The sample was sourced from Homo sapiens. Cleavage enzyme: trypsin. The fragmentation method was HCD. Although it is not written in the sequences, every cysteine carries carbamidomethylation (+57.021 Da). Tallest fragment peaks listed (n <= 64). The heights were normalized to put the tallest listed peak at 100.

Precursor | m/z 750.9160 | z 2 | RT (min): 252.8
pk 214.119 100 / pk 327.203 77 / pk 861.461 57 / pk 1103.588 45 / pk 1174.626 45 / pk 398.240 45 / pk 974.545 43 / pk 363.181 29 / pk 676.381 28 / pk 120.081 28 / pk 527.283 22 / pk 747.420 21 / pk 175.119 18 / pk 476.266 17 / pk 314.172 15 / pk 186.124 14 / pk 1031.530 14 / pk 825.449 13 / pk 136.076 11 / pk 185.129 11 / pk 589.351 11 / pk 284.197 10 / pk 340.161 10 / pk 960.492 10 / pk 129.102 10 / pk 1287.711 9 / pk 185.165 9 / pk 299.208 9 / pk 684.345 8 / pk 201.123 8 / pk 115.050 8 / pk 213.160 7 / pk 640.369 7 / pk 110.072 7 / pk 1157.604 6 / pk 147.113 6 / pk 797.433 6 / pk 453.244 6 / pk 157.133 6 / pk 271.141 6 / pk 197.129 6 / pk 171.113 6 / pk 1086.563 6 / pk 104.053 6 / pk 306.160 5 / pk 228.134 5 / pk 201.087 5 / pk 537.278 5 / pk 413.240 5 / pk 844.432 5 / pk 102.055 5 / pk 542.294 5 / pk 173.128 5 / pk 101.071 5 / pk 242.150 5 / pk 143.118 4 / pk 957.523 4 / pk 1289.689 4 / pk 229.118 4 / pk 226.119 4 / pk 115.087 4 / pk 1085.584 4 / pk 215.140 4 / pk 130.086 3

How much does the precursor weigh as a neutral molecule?
The m/z less the proton mass (1.00728), all multiplied by 2, is 1499.817 Da.

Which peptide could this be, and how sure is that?
(carb)-AVLAELNASLLGMR
Estimated probability: 0.99

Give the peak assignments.
- 175.12: y1
- 306.16: y2
- 363.18: y3
- 476.27: y4
- 589.35: y5
- 676.38: y6
- 747.42: y7
- 861.46: y8
- 974.55: y9
- 1103.59: y10
- 1174.63: y11
- 1287.71: y12
- 115.05: b1
- 214.12: b2
- 327.20: b3
- 398.24: b4
- 527.28: b5
- 640.37: b6
- 825.45: b8
- 844.43: y8-NH3
- 957.52: y9-NH3
- 1085.58: y10-H2O
- 1086.56: y10-NH3
- 1157.60: y11-NH3
- 186.12: a2
- 299.21: a3
- 143.12: internal-LG-CO
- 157.13: internal-LA-CO
- 171.11: internal-LG
- 173.13: internal-SL-CO
- 185.13: internal-LA
- 185.17: internal-VL-CO
- 201.09: internal-AE
- 201.12: internal-SL
- 213.16: internal-VL
- 228.13: internal-LN
- 284.20: internal-VLA
- 314.17: internal-LAE
- 413.24: internal-VLAE
- 102.06: Imm-E
- 104.05: Imm-M

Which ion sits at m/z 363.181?
The ion y3 accounts for m/z 363.181: the last 3 residues (GMR), charge 1+.

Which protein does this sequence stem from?
Ribosome quality control complex subunit NEMF (NEMF, O60524), residues 12 to 25.

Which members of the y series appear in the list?
y1, y2, y3, y4, y5, y6, y7, y8, y9, y10, y11 and y12.